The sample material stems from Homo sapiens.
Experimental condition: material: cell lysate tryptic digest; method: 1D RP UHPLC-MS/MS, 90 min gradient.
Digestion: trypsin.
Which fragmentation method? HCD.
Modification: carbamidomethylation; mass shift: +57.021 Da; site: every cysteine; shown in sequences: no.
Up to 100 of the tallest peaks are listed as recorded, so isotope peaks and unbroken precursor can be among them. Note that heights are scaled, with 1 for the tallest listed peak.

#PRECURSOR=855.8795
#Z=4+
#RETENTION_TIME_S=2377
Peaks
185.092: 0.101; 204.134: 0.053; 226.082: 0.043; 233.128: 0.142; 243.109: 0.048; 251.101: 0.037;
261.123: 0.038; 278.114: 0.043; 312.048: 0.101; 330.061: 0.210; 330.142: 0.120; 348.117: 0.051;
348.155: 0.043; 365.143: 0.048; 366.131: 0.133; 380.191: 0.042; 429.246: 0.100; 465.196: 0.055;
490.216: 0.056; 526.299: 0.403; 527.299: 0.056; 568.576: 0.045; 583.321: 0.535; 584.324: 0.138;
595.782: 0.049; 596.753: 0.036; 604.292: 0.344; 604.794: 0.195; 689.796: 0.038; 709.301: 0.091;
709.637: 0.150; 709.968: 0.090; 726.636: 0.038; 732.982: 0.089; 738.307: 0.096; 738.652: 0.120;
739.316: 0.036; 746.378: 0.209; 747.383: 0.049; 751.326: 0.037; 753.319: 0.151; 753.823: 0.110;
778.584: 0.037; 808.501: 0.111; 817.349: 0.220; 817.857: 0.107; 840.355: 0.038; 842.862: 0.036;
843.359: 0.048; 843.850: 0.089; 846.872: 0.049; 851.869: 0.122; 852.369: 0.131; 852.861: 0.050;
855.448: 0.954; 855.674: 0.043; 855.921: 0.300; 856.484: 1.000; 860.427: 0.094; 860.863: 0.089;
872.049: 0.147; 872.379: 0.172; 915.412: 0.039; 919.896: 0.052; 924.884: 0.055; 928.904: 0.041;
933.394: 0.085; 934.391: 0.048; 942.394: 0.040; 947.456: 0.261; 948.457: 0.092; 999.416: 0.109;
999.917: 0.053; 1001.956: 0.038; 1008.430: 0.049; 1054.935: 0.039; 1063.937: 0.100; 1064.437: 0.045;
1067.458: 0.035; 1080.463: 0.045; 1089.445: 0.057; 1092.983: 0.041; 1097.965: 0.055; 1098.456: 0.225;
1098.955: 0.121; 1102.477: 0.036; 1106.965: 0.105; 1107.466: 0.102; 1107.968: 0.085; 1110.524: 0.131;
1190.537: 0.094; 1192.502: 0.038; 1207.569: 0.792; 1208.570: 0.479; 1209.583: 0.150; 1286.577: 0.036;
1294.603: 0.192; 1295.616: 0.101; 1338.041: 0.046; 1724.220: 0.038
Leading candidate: PSYGSGYQSHQGQQQSYNQSPYSNYGPPQGK at M+1 (90%)
Mods: none | Cleavages seen: 19 of 30 | Protein: Interleukin enhancer-binding factor 3 (ILF3, Q12906) | Protein positions: 743-773 | Measured neutral mass: 3419.489 Da (M+1 peak) | Order not fixed by the main ion series: P1-S2, G4-Q8, S9-Q11, G12-Q14, P28-Q29, G30-K31
Peak labels: y11 at 1207.569; y6 at 583.321; y11 isotope at 1208.570; y5 at 526.299; y11++ at 604.292; y9 at 947.456; b20-NH3++ at 1098.456; b15++ at 817.349; y7 at 746.378; y11++ isotope at 604.794; y12 at 1294.603; b14++ at 753.319; y11 2nd isotope at 1209.583; int PY-CO at 233.128; y6 isotope at 584.324; y10 at 1110.524; b16-H2O++ isotope at 852.369; b16-H2O++ at 851.869; b20-NH3++ isotope at 1098.955; b3-H2O at 330.142; b14++ isotope at 753.823; b18++ at 999.416; b15++ isotope at 817.857; b20++ at 1106.965; b20++ isotope at 1107.466; b2 at 185.092; y12 isotope at 1295.616; y4 at 429.246; y8 at 860.427; y11-NH3 at 1190.537; y9 isotope at 948.457; b16++ at 860.863; b17-H2O++ at 933.394; b20++ 2nd isotope at 1107.968; y5 isotope at 527.299; b20-H2O++ at 1097.965; y2 at 204.134; b18++ isotope at 999.917; y7 isotope at 747.383; y11-NH3++ at 595.782; int SYN at 365.143; int NQ at 243.109; b3 at 348.155; int YN at 278.114; int GPPQ at 380.191; b17++ at 942.394; b19-NH3++ at 1054.935; int PY at 261.123; b8 at 840.355; b11 at 1192.502; int SY at 251.101; b11++ at 596.753